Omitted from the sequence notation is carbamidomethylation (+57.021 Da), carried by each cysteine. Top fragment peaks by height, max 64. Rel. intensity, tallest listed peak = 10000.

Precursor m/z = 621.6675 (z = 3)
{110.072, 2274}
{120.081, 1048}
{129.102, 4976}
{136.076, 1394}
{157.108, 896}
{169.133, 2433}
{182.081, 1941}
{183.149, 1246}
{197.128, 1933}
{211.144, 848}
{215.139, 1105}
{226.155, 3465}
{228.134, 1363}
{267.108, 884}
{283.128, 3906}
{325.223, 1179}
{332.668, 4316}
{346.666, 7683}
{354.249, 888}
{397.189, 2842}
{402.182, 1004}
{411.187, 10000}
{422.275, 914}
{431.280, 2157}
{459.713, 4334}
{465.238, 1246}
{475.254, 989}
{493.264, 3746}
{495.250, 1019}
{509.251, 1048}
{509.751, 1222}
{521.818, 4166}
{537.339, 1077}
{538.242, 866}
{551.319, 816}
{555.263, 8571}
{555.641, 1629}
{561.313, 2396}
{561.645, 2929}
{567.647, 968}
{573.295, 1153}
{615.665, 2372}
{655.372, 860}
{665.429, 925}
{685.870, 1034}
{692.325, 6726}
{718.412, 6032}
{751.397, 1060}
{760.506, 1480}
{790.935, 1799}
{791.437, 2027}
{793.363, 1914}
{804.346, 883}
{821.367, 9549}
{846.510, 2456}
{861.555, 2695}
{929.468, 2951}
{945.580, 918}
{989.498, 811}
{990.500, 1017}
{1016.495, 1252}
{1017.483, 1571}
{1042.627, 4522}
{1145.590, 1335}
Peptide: RPWDHEPVKPKPLTY
Confidence: secure
Mods: none | Elemental formula: C88H131N23O22 | Calculated monoisotopic mass: 1861.9839 Da | Protein: Prolyl 3-hydroxylase 3 (P3H3, Q8IVL6) | Precursor neutral mass: 1861.981 Da | Order taken from the database: R1-D4, P10-K11, P12-L13
Fragment ions: immonium H (110.072) | immonium Y (136.076) | PV-28 internal (169.133) | y1 (182.081) | PL-28 internal (183.149) | PV internal (197.128) | PL internal (211.144) | LT internal (215.139) | KP internal (226.155) | HE internal (267.108) | y2 (283.128) | PVK internal (325.223) | b5^2 (346.666) | KPK internal (354.249) | b6-18^2 (402.182) | b6^2 (411.187) | PVKP internal (422.275) | b7^2 (459.713) | y4-18 (475.254) | y4 (493.264) | b8^2 (509.251) | b8^2 13C (509.751) | y9^2 (521.818) | PKPLT internal (537.339) | b4-17 (538.242) | b4 (555.263) | b9^2 (573.295) | prec-18^3 (615.665) | b11^2 (685.870) | b5 (692.325) | y6 (718.412) | b13^2 (790.935) | b13^2 13C (791.437) | b6-17 (804.346) | b6 (821.367) | y7 (846.510) | y8 (945.580) | a8 (989.498) | b8 (1017.483) | y9 (1042.627) | b9 (1145.590)

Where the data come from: The sample was obtained from Homo sapiens. MS/MS fragmentation: HCD.